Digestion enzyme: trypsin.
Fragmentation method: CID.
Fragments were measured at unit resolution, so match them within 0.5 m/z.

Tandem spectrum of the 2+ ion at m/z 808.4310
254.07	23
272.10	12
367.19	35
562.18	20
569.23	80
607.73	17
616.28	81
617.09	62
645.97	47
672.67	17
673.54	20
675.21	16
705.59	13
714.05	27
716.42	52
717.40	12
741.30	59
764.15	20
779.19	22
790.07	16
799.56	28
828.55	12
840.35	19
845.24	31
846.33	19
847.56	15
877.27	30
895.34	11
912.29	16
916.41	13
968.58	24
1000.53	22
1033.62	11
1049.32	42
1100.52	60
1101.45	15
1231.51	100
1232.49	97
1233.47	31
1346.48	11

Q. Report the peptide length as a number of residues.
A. Number of residues: 16.

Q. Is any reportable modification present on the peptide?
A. Yes. What should be reported: carbamidomethylation on C12.

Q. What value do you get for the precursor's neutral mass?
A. 1614.847 Da, from (m/z − 1.00728) × 2.

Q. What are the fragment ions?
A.
562.18	y5
675.21	y6
845.24	y8
1033.62	y10
1231.51	y12
616.28	y12 2+
672.67	y13 2+
716.42	y14 2+
272.10	b3
828.55	b9
254.07	b3-H2O
367.19	b4-H2O
799.56	p-H2O 2+
846.33	y8 iso1
1232.49	y12 iso1

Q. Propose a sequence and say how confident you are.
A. ALSLPTGMGILC[+57.0215]ASPK (confident)

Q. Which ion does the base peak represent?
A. The peak at m/z 1231.51 comes from y12, that is, the last 12 residues (PTGMGILCASPK), charge 1+.

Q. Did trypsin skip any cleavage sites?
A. Missed sites: 0.